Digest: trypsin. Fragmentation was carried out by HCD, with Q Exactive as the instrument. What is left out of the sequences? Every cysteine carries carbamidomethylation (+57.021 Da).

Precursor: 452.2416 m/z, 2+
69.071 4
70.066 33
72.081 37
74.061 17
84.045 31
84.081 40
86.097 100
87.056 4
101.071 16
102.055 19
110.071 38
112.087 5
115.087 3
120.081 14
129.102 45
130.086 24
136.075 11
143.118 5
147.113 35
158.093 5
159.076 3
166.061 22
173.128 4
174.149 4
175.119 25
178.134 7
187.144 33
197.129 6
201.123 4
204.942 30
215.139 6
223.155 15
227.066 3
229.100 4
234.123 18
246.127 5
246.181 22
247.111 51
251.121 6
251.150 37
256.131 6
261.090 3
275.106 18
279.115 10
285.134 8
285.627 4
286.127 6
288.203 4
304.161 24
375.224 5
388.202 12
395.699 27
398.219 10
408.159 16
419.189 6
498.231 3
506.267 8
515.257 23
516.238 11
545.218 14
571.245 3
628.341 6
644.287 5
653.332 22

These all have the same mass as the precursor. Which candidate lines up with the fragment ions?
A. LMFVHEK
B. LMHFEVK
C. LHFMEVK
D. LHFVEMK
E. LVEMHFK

The peptide is LHFMEVK (C). Ion matches (b and y): 2 for A, 4 for B, 8 for C, 6 for D and 2 for E.

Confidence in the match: secure
Marked peaks: y1 at 147.113 | y2 at 246.181 | y3 at 375.224 | y4 at 506.267 | y5 at 653.332 | y6^2 at 395.699 | b2 at 251.150 | b3 at 398.219 | y1-H2O at 129.102 | y1-NH3 at 130.086 | b4-H2O^2 at 256.131 | a2 at 223.155 | internal FME at 408.159 | internal HFME at 545.218 | immonium V at 72.081 | immonium E-H2O at 84.045 | immonium K-NH3 at 84.081 | immonium L/I at 86.097 | immonium E at 102.055 | immonium H at 110.071 | immonium F at 120.081